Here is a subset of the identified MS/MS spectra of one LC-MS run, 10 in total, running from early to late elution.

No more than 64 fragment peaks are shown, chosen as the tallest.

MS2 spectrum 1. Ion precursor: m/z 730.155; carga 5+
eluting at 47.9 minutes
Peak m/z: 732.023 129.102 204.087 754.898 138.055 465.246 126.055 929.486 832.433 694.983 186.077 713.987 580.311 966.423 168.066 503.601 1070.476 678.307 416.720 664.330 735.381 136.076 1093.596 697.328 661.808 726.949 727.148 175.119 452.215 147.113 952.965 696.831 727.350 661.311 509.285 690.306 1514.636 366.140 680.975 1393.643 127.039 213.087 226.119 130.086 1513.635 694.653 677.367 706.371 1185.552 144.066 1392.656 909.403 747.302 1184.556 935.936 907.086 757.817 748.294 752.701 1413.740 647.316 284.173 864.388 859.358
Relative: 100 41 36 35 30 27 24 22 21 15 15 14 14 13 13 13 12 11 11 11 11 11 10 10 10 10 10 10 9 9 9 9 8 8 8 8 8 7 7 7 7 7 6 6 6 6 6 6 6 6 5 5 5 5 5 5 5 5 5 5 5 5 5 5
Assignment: KGEEEGVGGVGANHAPPDDNHAPPAADKPPPEPQHK - 90%
Modified residues: none; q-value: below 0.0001
Annotated peaks: 129.10 (y(1)-H2O+) | 754.90 (y(14)++) | 465.25 (y(8)++) | 929.49 (y(8)+) | 832.43 (y(7)+) | 580.31 (int. PPAADK) | 503.60 (y(14)+++) | 416.72 (y(7)++) | 735.38 (y(6)+) | 697.33 (b(15)++ iso1) | 661.81 (b(14)++ iso1) | 452.22 (int. PEPQ) | 147.11 (y(1)+) | 696.83 (b(15)++) | 661.31 (b(14)++) | 509.29 (y(4)+) | 130.09 (y(1)-NH3+) | 706.37 (y(13)++) | 1185.55 (b(13)+ iso1) | 1392.66 (b(15)+) | 1184.56 (b(13)+) | 284.17 (y(2)+)

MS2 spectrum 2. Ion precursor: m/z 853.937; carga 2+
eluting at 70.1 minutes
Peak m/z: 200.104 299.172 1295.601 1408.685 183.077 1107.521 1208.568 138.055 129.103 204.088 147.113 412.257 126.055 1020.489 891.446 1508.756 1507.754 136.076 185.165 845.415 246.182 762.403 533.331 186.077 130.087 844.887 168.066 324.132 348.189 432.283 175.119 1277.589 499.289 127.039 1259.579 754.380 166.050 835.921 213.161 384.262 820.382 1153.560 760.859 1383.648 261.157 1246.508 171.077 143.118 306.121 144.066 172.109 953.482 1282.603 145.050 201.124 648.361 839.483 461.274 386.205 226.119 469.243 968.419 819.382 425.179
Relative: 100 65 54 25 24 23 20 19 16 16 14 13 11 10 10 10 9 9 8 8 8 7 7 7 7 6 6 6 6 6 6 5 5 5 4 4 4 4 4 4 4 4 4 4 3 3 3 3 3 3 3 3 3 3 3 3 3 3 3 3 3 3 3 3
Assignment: AQVISTSEENDTSVVK - 99%
Modified residues: none; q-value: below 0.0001
Annotated peaks: 200.10 (b(2)+) | 299.17 (b(3)+) | 1295.60 (y(12)+) | 1408.69 (y(13)+) | 183.08 (b(2)-NH3+) | 1107.52 (y(10)+) | 1208.57 (y(11)+) | 129.10 (y(1)-H2O+) | 147.11 (y(1)+) | 412.26 (b(4)+) | 1020.49 (y(9)+) | 891.45 (y(8)+) | 1508.76 (y(14)+ iso1) | 1507.75 (y(14)+) | 185.17 (int. VI-CO) | 845.42 (precursor-NH3++) | 246.18 (y(2)+) | 762.40 (y(7)+) | 533.33 (y(5)+) | 130.09 (y(1)-NH3+) | 432.28 (y(4)+) | 1277.59 (y(12)-H2O+) | 499.29 (b(5)+) | 754.38 (y(14)++) | 213.16 (int. VI) | 384.26 (a(4)+) | 172.11 (a(2)+) | 201.12 (int. IS) | 648.36 (y(6)+)
Further peaks fit a co-eluting peptide: GEHTEAEGGVYDISNK, 2+, precursor 853.39. Ions: 261.16 (y(2)+) | 324.13 (b(3)+) | 348.19 (y(3)+) | 425.18 (b(4)+) | 461.27 (y(4)+)

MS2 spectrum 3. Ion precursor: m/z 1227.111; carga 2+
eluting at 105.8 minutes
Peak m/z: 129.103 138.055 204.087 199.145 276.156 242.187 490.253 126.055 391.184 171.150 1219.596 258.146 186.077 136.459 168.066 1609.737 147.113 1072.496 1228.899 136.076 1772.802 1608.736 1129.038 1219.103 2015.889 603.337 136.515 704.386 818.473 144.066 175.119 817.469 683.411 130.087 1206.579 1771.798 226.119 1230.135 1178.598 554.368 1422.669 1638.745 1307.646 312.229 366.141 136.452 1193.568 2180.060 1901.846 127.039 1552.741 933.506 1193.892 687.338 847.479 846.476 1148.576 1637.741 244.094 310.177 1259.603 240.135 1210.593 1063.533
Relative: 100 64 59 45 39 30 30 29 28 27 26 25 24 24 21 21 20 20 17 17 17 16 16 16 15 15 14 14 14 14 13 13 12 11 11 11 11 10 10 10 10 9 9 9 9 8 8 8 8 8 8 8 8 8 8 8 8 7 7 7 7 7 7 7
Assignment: VVIKNEYGEDESSADLTIVDEK - 99%
Modified residues: none; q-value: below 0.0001
Annotated peaks: 129.10 (y(1)-H2O+) | 199.15 (b(2)+) | 276.16 (y(2)+) | 490.25 (y(4)+) | 391.18 (y(3)+) | 171.15 (a(2)+) | 258.15 (y(2)-H2O+) | 147.11 (y(1)+) | 136.08 (immonium Y) | 603.34 (y(5)+) | 704.39 (y(6)+) | 817.47 (y(7)+) | 683.41 (b(6)+) | 130.09 (y(1)-NH3+) | 554.37 (b(5)+) | 312.23 (b(3)+) | 847.48 (b(7)+ iso1) | 846.48 (b(7)+)

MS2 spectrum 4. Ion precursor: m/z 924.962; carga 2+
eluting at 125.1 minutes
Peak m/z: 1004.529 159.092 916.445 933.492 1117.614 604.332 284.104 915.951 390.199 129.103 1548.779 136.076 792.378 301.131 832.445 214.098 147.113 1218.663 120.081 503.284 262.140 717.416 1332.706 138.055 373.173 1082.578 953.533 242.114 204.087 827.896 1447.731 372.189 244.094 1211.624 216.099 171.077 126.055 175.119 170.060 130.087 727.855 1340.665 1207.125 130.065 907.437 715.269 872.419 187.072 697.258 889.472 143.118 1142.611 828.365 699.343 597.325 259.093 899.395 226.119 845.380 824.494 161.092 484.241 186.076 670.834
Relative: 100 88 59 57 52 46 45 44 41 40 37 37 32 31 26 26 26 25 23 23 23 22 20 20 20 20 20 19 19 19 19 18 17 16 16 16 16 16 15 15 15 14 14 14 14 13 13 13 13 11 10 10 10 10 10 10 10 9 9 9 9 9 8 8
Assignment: WNTDNTLATDITIQDK - 99%
Modified residues: none; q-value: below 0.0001
Annotated peaks: 1004.53 (y(9)+) | 159.09 (immonium W) | 916.45 (precursor-NH3++) | 933.49 (y(8)+) | 1117.61 (y(10)+) | 604.33 (y(5)+) | 284.10 (b(2)-NH3+) | 915.95 (precursor-H2O++) | 390.20 (y(3)+) | 129.10 (y(1)-H2O+) | 1548.78 (y(14)+) | 301.13 (b(2)+) | 832.45 (y(7)+) | 147.11 (y(1)+) | 1218.66 (y(11)+) | 503.28 (y(4)+) | 262.14 (y(2)+) | 717.42 (y(6)+) | 1332.71 (y(12)+) | 373.17 (y(3)-NH3+) | 1447.73 (y(13)+) | 372.19 (y(3)-H2O+) | 244.09 (int. QD) | 216.10 (int. NT) | 130.09 (y(1)-NH3+) | 715.27 (b(6)-NH3+) | 899.40 (b(8)-NH3+) | 845.38 (b(7)+)

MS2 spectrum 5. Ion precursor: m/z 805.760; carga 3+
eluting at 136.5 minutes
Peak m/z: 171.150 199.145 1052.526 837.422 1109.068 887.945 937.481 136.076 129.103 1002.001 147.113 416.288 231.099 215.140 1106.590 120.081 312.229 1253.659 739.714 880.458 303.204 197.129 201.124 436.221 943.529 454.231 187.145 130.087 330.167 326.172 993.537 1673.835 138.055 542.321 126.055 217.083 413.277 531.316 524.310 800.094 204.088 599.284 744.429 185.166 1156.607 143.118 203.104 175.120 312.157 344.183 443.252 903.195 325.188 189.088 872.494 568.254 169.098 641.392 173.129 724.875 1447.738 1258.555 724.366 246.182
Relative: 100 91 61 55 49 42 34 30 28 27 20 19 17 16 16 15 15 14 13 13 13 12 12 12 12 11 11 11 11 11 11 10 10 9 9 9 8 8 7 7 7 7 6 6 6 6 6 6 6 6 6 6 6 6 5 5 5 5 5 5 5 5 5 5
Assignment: VVITEVTPEGHFYAQNVDLGVK - 99%
Modified residues: none; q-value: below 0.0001
Annotated peaks: 171.15 (a(2)+) | 199.15 (b(2)+) | 1052.53 (y(19)++) | 837.42 (y(15)++) | 1109.07 (y(20)++) | 887.95 (y(16)++) | 937.48 (y(17)++) | 136.08 (immonium Y) | 129.10 (y(1)-H2O+) | 1002.00 (y(18)++) | 147.11 (y(1)+) | 416.29 (y(4)+) | 231.10 (int. TE) | 215.14 (int. IT) | 1106.59 (y(10)+) | 120.08 (immonium F) | 312.23 (b(3)+) | 1253.66 (y(11)+) | 739.71 (y(20)+++) | 303.20 (y(3)+) | 197.13 (int. IT-H2O) | 201.12 (int. VT) | 943.53 (y(9)+) | 187.15 (int. IT-CO) | 130.09 (y(1)-NH3+) | 330.17 (int. TEV) | 326.17 (int. ITE-H2O) | 1673.84 (y(15)+) | 542.32 (b(5)+) | 413.28 (b(4)+) | 531.32 (y(5)+) | 524.31 (b(5)-H2O+) | 744.43 (y(7)+) | 203.10 (int. TE-CO) | 312.16 (int. TEV-H2O) | 344.18 (int. ITE) | 443.25 (int. VITE) | 872.49 (y(8)+) | 568.25 (int. PEGHF) | 641.39 (b(6)+) | 173.13 (int. VT-CO) | 1447.74 (y(13)+) | 246.18 (y(2)+)

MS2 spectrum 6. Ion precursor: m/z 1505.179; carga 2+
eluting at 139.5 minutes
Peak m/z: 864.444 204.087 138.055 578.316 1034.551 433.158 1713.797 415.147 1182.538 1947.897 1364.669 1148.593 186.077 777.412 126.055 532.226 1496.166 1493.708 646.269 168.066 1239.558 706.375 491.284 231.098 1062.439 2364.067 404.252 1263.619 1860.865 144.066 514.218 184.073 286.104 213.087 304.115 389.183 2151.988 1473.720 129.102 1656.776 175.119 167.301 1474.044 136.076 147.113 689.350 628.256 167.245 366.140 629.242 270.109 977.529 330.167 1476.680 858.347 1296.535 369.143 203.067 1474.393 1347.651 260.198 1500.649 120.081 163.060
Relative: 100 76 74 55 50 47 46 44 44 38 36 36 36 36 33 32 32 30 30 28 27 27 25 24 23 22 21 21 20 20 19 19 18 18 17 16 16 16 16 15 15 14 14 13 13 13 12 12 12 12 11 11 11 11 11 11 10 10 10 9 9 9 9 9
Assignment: SDTEVNPDGFSFGYETDNGISAQSSGSLK - 99%
Modified residues: none; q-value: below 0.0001
Annotated peaks: 864.44 (y(9)+) | 578.32 (y(6)+) | 1034.55 (y(11)+) | 433.16 (b(4)+) | 1713.80 (y(17)+) | 415.15 (b(4)-H2O+) | 1182.54 (y(23)++) | 1947.90 (y(19)+) | 1364.67 (y(14)+) | 1148.59 (y(12)+) | 777.41 (y(8)+) | 532.23 (b(5)+) | 1496.17 (precursor-H2O++) | 1493.71 (y(15)+) | 646.27 (b(6)+) | 1239.56 (y(24)++) | 706.38 (y(7)+) | 491.28 (y(5)+) | 231.10 (int. TE) | 1062.44 (b(10)+) | 2364.07 (y(23)+) | 404.25 (y(4)+) | 1263.62 (y(13)+) | 1860.87 (y(18)+) | 514.22 (b(5)-H2O+) | 286.10 (b(3)-H2O+) | 213.09 (int. PD) | 304.12 (b(3)+) | 2151.99 (y(21)+) | 129.10 (y(1)-H2O+) | 1656.78 (y(16)+) | 136.08 (immonium Y) | 147.11 (y(1)+) | 689.35 (y(7)-NH3+) | 628.26 (b(6)-H2O+) | 629.24 (b(6)-NH3+) | 270.11 (int. PDG) | 977.53 (y(10)+) | 330.17 (int. TEV) | 1476.68 (y(15)-NH3+) | 858.35 (b(8)+) | 1296.54 (b(12)+) | 203.07 (b(2)+) | 1347.65 (y(14)-NH3+) | 260.20 (y(2)+) | 120.08 (immonium F)

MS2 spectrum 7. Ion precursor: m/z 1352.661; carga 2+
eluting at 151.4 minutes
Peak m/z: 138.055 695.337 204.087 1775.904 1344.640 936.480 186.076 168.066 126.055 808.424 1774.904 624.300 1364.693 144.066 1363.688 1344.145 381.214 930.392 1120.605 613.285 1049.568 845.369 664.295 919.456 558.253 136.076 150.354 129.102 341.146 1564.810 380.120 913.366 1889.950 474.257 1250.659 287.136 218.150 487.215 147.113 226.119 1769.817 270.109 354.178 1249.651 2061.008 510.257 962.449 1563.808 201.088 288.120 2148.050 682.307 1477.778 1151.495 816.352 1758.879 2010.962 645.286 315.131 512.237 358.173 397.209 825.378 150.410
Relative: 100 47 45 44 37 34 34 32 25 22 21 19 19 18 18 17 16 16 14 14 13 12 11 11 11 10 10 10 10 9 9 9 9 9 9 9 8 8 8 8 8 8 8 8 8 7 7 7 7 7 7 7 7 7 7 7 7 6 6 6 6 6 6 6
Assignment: AESAQASGNNPNSLNEAIQIANEYAK - 99%
Modified residues: none; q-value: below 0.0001
Annotated peaks: 695.34 (y(6)+) | 1775.90 (y(16)+ iso1) | 1344.64 (precursor-NH3++ iso1) | 936.48 (y(8)+) | 808.42 (y(7)+) | 1774.90 (y(16)+) | 624.30 (y(5)+) | 1364.69 (y(12)+ iso1) | 1363.69 (y(12)+) | 1344.15 (precursor-NH3++) | 381.21 (y(3)+) | 930.39 (b(10)+) | 1120.61 (y(10)+) | 1049.57 (y(9)+) | 919.46 (y(8)-NH3+) | 558.25 (b(6)+) | 136.08 (immonium Y) | 129.10 (y(1)-H2O+) | 341.15 (b(4)-H2O+) | 1564.81 (y(14)+ iso1) | 913.37 (b(10)-NH3+) | 1250.66 (y(11)+ iso1) | 287.14 (int. SAQ) | 218.15 (y(2)+) | 487.22 (b(5)+) | 147.11 (y(1)+) | 270.11 (b(3)-H2O+) | 1249.65 (y(11)+) | 510.26 (y(4)+) | 1563.81 (y(14)+) | 201.09 (b(2)+) | 288.12 (b(3)+) | 816.35 (b(9)+) | 645.29 (b(7)+) | 315.13 (int. NEA) | 358.17 (int. SAQA)

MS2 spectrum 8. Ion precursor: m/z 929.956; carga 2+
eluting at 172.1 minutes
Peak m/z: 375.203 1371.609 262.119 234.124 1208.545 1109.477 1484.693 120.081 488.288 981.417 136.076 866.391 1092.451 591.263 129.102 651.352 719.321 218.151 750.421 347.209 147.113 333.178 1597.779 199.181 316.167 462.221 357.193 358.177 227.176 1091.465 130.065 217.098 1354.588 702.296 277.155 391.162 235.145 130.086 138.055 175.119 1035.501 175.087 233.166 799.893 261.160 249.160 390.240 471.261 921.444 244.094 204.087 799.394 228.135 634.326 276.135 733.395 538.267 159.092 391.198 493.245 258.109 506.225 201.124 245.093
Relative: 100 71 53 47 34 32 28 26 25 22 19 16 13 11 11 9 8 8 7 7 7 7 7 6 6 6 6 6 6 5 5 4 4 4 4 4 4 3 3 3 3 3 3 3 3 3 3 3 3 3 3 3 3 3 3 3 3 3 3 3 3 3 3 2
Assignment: NFLIYVQDFQEEDAK - 99%
Modified residues: none; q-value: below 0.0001
Annotated peaks: 375.20 (b(3)+) | 1371.61 (y(11)+) | 262.12 (b(2)+) | 234.12 (a(2)+) | 1208.55 (y(10)+) | 1109.48 (y(9)+) | 1484.69 (y(12)+) | 120.08 (immonium F) | 488.29 (b(4)+) | 981.42 (y(8)+) | 136.08 (immonium Y) | 866.39 (y(7)+) | 1092.45 (y(9)-NH3+) | 591.26 (y(5)+) | 129.10 (y(1)-H2O+) | 651.35 (b(5)+) | 719.32 (y(6)+) | 218.15 (y(2)+) | 750.42 (b(6)+) | 347.21 (a(3)+) | 147.11 (y(1)+) | 333.18 (y(3)+) | 1597.78 (y(13)+) | 199.18 (int. LI-CO) | 462.22 (y(4)+) | 357.19 (b(3)-H2O+) | 358.18 (b(3)-NH3+) | 227.18 (int. LI) | 1091.47 (y(9)-H2O+) | 1354.59 (y(11)-NH3+) | 702.30 (y(6)-NH3+) | 277.16 (int. IY) | 391.16 (int. QDF) | 130.09 (y(1)-NH3+) | 233.17 (int. FL-CO) | 799.89 (y(13)++ iso1) | 261.16 (int. FL) | 249.16 (int. IY-CO) | 390.24 (int. LIY) | 471.26 (b(4)-NH3+) | 244.09 (int. QD) | 799.39 (y(13)++) | 228.14 (int. VQ) | 634.33 (b(5)-NH3+) | 276.14 (int. FQ) | 733.40 (b(6)-NH3+) | 391.20 (int. YVQ) | 258.11 (int. QE) | 506.23 (int. YVQD) | 201.12 (y(2)-NH3+) | 245.09 (b(2)-NH3+)

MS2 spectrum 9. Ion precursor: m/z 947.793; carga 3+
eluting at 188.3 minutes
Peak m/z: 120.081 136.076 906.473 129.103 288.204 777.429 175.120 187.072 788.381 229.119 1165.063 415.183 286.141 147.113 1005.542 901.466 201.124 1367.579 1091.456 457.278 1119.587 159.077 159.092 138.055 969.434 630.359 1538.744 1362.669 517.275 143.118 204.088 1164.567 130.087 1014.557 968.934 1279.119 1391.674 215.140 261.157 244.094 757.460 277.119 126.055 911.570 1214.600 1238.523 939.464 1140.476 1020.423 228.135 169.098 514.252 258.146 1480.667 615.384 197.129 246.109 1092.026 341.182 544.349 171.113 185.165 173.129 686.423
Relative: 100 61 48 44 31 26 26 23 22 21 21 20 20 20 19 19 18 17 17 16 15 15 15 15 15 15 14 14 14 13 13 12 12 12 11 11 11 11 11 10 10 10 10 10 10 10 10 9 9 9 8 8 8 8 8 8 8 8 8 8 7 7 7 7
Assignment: DAVEVFDADFEKVDFDNGAAAAGLINK - 90%
Modified residues: none; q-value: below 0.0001
Annotated peaks: 120.08 (immonium F) | 129.10 (y(1)-H2O+) | 187.07 (b(2)+) | 1165.06 (y(22)++ iso1) | 415.18 (b(4)+) | 286.14 (b(3)+) | 147.11 (y(1)+) | 159.08 (a(2)+) | 1164.57 (y(22)++) | 130.09 (y(1)-NH3+) | 261.16 (y(2)+) | 757.46 (y(8)+) | 1238.52 (b(11)+) | 514.25 (b(5)+) | 258.15 (a(3)+) | 615.38 (y(6)+) | 544.35 (y(5)+) | 686.42 (y(7)+)

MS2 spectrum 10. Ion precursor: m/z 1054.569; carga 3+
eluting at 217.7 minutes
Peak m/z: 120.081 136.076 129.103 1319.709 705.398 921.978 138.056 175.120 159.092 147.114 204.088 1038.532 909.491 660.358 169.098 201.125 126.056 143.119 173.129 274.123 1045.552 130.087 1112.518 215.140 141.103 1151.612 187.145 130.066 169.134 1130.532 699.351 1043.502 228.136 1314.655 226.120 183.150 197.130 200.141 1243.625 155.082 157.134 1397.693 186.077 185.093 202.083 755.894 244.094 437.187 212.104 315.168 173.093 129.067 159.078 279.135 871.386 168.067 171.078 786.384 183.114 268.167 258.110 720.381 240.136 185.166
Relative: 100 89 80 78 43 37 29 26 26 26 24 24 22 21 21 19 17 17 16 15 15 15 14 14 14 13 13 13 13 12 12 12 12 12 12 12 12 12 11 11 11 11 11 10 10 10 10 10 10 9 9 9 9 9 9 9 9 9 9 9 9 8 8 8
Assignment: YVLHSADWASLATISNLPAIEGFPFTNVK - 90%
Modified residues: none; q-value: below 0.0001
Annotated peaks: 120.08 (immonium F) | 136.08 (immonium Y) | 129.10 (y(1)-H2O+) | 1319.71 (y(12)+) | 705.40 (y(6)+) | 921.98 (b(17)++) | 159.09 (immonium W) | 147.11 (y(1)+) | 1038.53 (y(9)+) | 909.49 (y(8)+) | 660.36 (y(12)++) | 169.10 (int. PA) | 201.13 (int. SL) | 173.13 (int. SL-CO) | 130.09 (y(1)-NH3+) | 1112.52 (b(10)-H2O+) | 215.14 (int. TI) | 141.10 (int. PA-CO) | 1151.61 (y(10)+) | 187.15 (int. TI-CO) | 1130.53 (b(10)+) | 699.35 (b(13)-H2O++) | 1043.50 (b(9)+) | 228.14 (int. NL) | 1314.66 (b(12)+) | 197.13 (int. TI-H2O) | 200.14 (int. NL-CO) | 1243.63 (b(11)+) | 155.08 (int. AT-H2O) | 1397.69 (b(13)-H2O+) | 202.08 (int. SN) | 755.89 (b(14)-H2O++) | 315.17 (int. ISN) | 173.09 (int. AT) | 159.08 (int. SA) | 786.38 (b(7)+) | 183.11 (int. SL-H2O)

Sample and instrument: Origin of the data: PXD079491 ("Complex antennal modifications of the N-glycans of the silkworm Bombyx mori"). The sample analysed here came from Bombyx mori. Recorded for this sample: extract: HILIC glycopeptide enrichment, trypsin in-solution digest. Proteins were proteolysed with trypsin. Mass spectrometer: Q Exactive HF. Fragmentation method: HCD.